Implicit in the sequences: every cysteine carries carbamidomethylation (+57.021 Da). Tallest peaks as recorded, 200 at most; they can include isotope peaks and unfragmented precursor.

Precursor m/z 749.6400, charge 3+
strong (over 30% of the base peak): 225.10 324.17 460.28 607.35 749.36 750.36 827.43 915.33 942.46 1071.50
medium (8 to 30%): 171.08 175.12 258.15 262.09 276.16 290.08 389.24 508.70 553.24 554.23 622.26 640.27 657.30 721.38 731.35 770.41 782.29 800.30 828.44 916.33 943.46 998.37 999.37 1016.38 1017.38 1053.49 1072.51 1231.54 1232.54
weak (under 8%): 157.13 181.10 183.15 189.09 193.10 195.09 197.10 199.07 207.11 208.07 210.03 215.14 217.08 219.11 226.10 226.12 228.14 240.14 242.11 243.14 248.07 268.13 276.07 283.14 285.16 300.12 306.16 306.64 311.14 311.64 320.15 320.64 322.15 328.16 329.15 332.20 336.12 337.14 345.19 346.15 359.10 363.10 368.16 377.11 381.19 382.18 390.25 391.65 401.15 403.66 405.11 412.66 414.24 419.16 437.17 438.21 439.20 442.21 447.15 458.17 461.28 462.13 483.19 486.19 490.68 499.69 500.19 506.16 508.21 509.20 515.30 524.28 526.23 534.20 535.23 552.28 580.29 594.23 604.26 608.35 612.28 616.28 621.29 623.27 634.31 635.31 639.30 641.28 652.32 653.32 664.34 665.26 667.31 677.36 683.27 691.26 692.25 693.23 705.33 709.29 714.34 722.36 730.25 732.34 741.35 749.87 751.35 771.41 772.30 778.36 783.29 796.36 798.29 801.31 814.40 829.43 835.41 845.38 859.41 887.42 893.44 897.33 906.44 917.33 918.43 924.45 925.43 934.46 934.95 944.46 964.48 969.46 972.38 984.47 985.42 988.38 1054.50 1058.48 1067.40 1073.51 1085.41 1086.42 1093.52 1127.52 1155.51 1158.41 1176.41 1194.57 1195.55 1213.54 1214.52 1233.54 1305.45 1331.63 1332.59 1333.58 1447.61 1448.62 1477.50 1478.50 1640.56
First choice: SHVGGDSCDTCEDGYFALEK [99%]
PTMs: only the fixed ones | Chemical formula: C92H135N25O37S2 | Monoisotopic mass: 2245.8892 Da | Precursor mass error: +4.0 ppm | Bond coverage: 17 of 19 | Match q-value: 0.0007 | Organism: Homo sapiens | Observed mass: 2245.898 Da
Identified fragments:
| m/z | ion |
|---|---|
| 189.09 | int(DT-CO) |
| 197.10 | a2 |
| 199.07 | int(DT-H2O) |
| 215.14 | int(LE-CO) |
| 217.08 | int(DT) |
| 219.11 | int(FA) |
| 225.10 | b2 |
| 226.10 | b2 isotope |
| 243.14 | int(LE) |
| 248.07 | int(SC) |
| 258.15 | y2-H2O |
| 262.09 | int(TC) |
| 276.07 | int(CD) |
| 276.16 | y2 |
| 283.14 | int(YF-CO) |
| 290.08 | int(CE) |
| 306.16 | b3-H2O |
| 311.14 | int(YF) |
| 311.64 | b7-H2O++ |
| 320.64 | b7++ |
| 324.17 | b3 |
| 332.20 | int(FAL) |
| 336.12 | int(DGY) |
| 359.10 | int(CDT-H2O) |
| 363.10 | int(DSC) |
| 368.16 | int(GYF) |
| 377.11 | int(CDT) |
| 381.19 | b4 |
| 382.18 | int(YFA) |
| 389.24 | y3 |
| 390.25 | y3 isotope |
| 391.65 | b8-H2O++ |
| 405.11 | int(CED) |
| 438.21 | b5 |
| 439.20 | int(GYFA) |
| 458.17 | b9++ |
| 460.28 | y4 |
| 461.28 | y4 isotope |
| 462.13 | int(CEDG) |
| 483.19 | int(DGYF) |
| 499.69 | b10-H2O++ |
| 500.19 | b10-H2O++ isotope |
| 506.16 | int(DTCE) |
| 508.70 | b10++ |
| 509.20 | b10++ isotope |
| 535.23 | b6-H2O |
| 553.24 | b6 |
| 607.35 | y5 |
| 608.35 | y5 isotope |
| 612.28 | a7 |
| 616.28 | y10++ |
| 622.26 | b7-H2O |
| 623.27 | b7-H2O isotope |
| 640.27 | b7 |
| 641.28 | b7 isotope |
| 730.25 | b14-H2O++ |
| 770.41 | y6 |
| 771.41 | y6 isotope |
| 772.30 | a8 |
| 782.29 | b8-H2O |
| 783.29 | b8-H2O isotope |
| 800.30 | b8 |
| 801.31 | b8 isotope |
| 827.43 | y7 |
| 828.44 | y7 isotope |
| 829.43 | y7 2nd isotope |
| 897.33 | b9-H2O |
| 915.33 | b9 |
| 916.33 | b9 isotope |
| 917.33 | b9 2nd isotope |
| 924.45 | y8-H2O |
| 925.43 | y8-NH3 |
| 942.46 | y8 |
| 943.46 | y8 isotope |
| 988.38 | a10 |
| 998.37 | b10-H2O |
| 999.37 | b10-H2O isotope |
| 1016.38 | b10 |
| 1017.38 | b10 isotope |
| 1053.49 | y9-H2O |
| 1054.50 | y9-H2O isotope |
| 1071.50 | y9 |
| 1072.51 | y9 isotope |
| 1073.51 | y9 2nd isotope |
| 1158.41 | b11-H2O |
| 1176.41 | b11 |
| 1231.54 | y10 |
| 1232.54 | y10 isotope |
| 1233.54 | y10 2nd isotope |
| 1305.45 | b12 |
| 1332.59 | y11 |
| 1333.58 | y11 isotope |
| 1447.61 | y12 |
| 1477.50 | b14 |
| 1478.50 | b14 isotope |
| 1640.56 | b15 |

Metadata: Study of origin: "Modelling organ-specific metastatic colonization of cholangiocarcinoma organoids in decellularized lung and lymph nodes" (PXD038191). Sample source (organism): Homo sapiens. Sample conditions: material: decellularized lung tissue. The peptides result from digestion with trypsin. Mass spectrometer: Orbitrap Fusion Lumos. Fragmentation method: HCD.